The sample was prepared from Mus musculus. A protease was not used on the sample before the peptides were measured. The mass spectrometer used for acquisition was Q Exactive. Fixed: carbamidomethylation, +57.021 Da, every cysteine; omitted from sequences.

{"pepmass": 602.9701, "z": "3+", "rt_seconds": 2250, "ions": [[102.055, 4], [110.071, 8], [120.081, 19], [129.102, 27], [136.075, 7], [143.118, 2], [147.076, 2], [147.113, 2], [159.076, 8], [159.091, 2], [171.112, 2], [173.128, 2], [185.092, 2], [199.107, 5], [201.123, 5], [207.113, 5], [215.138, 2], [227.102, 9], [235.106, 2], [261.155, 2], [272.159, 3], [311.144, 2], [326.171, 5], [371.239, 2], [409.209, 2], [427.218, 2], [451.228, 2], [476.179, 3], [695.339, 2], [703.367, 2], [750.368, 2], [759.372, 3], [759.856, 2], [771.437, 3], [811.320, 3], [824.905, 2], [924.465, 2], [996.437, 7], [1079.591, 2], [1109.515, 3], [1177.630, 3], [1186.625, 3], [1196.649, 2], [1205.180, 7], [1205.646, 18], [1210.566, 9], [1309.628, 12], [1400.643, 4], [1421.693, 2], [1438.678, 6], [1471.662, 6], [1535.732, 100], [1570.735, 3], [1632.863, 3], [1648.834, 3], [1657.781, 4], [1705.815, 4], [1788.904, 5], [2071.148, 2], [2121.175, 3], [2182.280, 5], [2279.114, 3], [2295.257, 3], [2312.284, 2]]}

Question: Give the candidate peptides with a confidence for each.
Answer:
1. TGLPEVTIGKCSSNTDK (0.99)

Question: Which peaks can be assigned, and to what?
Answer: 102.055 is E immonium; 129.102 is y1-H2O; 143.118 is internal GL-CO; 147.113 is y1; 159.076 is b2; 171.112 is internal GL; 173.128 is internal VT-CO; 199.107 is internal PE-CO; 201.123 is internal VT; 215.138 is internal TI; 227.102 is internal PE; 272.159 is b3; 326.171 is internal PEV; 427.218 is internal PEVT; 759.372 is y14-H2O++; 759.856 is y14-NH3++; 811.320 is y7; 824.905 is y15++; 996.437 is y9; 1109.515 is y10; 1210.566 is y11; 1309.628 is y12; 1438.678 is y13; 1535.732 is y14; 1705.815 is y16

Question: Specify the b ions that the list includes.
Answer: b2 and b3.

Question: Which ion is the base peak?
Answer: m/z 1535.732 is due to y14, that is, the last 14 residues (PEVTIGKCSSNTDK), charge 1+.